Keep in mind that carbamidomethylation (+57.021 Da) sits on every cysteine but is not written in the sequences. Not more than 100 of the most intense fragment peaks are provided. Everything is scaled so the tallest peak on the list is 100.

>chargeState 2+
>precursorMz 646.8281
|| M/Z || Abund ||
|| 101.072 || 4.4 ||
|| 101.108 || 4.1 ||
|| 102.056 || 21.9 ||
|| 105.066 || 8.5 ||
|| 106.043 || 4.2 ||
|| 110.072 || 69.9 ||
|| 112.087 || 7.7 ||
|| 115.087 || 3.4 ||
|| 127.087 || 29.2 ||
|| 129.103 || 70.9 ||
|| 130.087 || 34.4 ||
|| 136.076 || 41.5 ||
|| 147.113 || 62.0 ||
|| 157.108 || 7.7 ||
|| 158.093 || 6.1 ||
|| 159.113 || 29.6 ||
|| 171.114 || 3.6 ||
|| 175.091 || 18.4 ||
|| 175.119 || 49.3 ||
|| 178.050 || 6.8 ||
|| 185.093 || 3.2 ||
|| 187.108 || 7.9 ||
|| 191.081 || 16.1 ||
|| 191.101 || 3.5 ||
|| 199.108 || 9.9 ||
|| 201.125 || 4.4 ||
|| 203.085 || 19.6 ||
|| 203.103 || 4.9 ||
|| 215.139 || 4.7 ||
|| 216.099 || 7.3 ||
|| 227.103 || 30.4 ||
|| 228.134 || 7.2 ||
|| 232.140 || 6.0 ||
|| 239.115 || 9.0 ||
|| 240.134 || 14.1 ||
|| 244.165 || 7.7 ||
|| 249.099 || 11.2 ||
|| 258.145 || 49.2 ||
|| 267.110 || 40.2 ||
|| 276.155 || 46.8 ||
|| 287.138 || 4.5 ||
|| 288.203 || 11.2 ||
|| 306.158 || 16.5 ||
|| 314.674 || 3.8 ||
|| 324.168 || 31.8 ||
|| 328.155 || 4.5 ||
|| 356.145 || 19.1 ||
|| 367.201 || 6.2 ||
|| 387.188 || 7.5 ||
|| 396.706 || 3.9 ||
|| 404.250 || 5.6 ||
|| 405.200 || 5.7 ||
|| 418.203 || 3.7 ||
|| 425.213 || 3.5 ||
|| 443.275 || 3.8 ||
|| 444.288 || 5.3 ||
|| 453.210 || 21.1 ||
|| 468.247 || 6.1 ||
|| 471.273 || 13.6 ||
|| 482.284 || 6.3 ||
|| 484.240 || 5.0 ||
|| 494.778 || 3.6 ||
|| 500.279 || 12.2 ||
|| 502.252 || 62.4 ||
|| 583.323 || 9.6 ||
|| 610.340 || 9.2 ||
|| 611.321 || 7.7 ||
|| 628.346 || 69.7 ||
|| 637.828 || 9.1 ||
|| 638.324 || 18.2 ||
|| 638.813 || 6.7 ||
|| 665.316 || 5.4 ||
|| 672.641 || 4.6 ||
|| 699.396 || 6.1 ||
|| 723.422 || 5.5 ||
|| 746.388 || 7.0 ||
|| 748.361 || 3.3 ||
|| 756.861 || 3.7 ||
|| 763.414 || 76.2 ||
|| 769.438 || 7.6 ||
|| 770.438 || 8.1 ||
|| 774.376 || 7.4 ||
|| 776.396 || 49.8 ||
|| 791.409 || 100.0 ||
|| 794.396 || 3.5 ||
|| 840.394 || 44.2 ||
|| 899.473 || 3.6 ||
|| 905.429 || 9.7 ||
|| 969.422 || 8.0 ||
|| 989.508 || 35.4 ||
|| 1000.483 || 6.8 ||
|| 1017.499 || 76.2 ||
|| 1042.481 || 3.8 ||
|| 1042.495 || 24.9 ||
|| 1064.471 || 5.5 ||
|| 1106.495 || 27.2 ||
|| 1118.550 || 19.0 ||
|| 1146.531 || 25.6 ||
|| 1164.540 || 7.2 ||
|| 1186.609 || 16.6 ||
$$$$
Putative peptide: RLTEQYPEEK
Match confidence: 0.99
Runners-up: nothing close
Calculated monoisotopic mass: 1291.6408 Da | Share of listed intensity explained: 53% | Cleavages seen: 6 of 9 | Organism: Streptomyces rimosus
Annotation:
101.07	Imm-Q
101.11	Imm-K
102.06	Imm-E
112.09	Imm-R-NH3
129.10	y1-H2O
130.09	y1-NH3
136.08	Imm-Y
147.11	y1
258.15	y2-H2O
276.16	y2
306.16	b5-NH3²⁺
314.67	b5²⁺
356.15	PEE internal
387.19	y3-H2O
405.20	y3
484.24	y4-H2O
500.28	b4
502.25	y4
610.34	b5-H2O
611.32	b5-NH3
628.35	b5
637.83	precursor-H2O²⁺
638.32	precursor-NH3²⁺
665.32	y5
763.41	a6
774.38	b6-NH3
791.41	b6
989.51	a8
1000.48	b8-NH3
1017.50	b8
1118.55	y9-H2O
1146.53	b9

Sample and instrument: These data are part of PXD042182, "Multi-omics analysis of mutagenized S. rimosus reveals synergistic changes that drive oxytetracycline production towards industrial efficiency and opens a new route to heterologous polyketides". Source species: Streptomyces rimosus subsp. rimosus. Conditions of this sample: material: cells. Protease for the digest: trypsin. The measurements were made on Q Exactive HF. Where isotope peaks gave a fragment's charge, it was converted to its singly charged m/z.